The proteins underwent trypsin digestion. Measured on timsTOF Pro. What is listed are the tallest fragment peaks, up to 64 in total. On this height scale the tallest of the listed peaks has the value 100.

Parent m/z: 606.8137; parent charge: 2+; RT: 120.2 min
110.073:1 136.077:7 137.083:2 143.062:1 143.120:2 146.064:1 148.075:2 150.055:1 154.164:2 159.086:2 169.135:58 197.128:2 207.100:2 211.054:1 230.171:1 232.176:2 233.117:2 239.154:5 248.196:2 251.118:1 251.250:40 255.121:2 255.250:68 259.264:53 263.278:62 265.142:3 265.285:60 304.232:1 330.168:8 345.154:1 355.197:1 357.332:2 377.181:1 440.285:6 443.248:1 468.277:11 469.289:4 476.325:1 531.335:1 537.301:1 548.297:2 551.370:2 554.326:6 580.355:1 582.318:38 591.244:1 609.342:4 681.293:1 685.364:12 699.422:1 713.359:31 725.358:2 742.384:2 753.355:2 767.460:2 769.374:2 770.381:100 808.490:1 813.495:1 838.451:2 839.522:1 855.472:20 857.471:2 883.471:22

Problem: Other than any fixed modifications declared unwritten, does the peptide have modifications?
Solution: Yes - a TMTpro tag on the N-terminus.

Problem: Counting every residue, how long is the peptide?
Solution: A total of 8 residues.

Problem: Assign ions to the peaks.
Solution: 136.08: Imm-Y, 233.12: y2, 330.17: y3, 440.29: a1, 443.25: y4, 468.28: b1, 554.33: a2, 582.32: b2, 685.36: a3, 713.36: b3, 742.38: a4, 753.36: b4-NH3, 770.38: b4, 855.47: a5, 883.47: b5

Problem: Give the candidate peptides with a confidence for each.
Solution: [+304.2071]-YNMGLPVD
Confidence: 98%

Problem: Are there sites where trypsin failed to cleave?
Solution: Count: 0.

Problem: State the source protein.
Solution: Rho GTPase-activating protein 1 (Arhgap1, G3GYJ1), residues 297 to 304.

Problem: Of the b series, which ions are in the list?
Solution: b1, b2, b3, b4 and b5.

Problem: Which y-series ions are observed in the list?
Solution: y2, y3 and y4.